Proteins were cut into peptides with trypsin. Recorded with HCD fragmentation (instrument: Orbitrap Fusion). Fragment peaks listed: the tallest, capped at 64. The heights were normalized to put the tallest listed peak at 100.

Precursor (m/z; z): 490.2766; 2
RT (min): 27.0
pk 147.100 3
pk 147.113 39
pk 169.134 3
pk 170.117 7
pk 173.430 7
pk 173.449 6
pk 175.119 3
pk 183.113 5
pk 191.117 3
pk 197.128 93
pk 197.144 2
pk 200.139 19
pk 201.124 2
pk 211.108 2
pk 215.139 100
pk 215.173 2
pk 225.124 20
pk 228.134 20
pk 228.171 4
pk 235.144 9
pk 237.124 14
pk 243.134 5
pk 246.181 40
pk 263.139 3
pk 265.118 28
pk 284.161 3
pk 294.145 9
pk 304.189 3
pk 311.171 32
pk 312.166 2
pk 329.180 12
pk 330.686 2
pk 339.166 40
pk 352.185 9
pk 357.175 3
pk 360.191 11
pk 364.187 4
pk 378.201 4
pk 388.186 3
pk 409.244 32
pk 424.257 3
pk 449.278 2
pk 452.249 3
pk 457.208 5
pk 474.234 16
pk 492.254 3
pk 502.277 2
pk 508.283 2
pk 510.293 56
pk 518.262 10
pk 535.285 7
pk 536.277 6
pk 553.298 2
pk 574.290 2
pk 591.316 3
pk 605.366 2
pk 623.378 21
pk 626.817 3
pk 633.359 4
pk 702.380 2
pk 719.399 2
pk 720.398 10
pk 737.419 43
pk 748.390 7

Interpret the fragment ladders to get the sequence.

The 2+ precursor ion, m/z 490.2766, has neutral mass 978.539 Da.

Beginning at water plus a proton (19.018), read the y ions from the C-terminus:
y1 147.113: +128.095 = K
y2 246.181: +99.068 = V
y3 409.244: +163.063 = Y
y4 510.293: +101.049 = T
y5 623.378: +113.085 = L/I
y6 737.419: +114.041 = N
From the final y ion to the full peptide (MH+): 242.13 = a gap that may be E + L/I, or K + N (this step gives no order)

b ions in order from the N-terminus, measured from a proton (1.007):
b2 243.134: +242.127 = a gap that may be E + L/I, or K + N (this step gives no order)
b3 357.175: +114.041 = N

Partial sequence: [gap 242.127]NLTYVK. L stands for leucine or isoleucine, which have the same mass.

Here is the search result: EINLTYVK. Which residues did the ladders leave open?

242.127 Da is EI, whose residues add up to 242.127.
Its calculated mass is 978.539 Da, and the precursor gives 978.539.

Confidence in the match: high
Peak assignments: 215.139 = a2, 510.293 = y4, 737.419 = y6, 246.181 = y2, 339.166 = b3-H2O, 147.113 = y1, 409.244 = y3, 265.118 = TY internal, 623.378 = y5, 225.124 = b2-H2O, 228.134 = IN internal, 200.139 = IN-CO internal, 237.124 = TY-CO internal, 329.180 = a3, 360.191 = LTY-H2O internal, 720.398 = y6-NH3, 235.144 = YV-CO internal, 243.134 = b2, 378.201 = LTY internal, 228.171 = y2-H2O, 364.187 = TYV internal, 452.249 = b4-H2O, 357.175 = b3, 263.139 = YV internal, 605.366 = y5-H2O, 553.298 = b5-H2O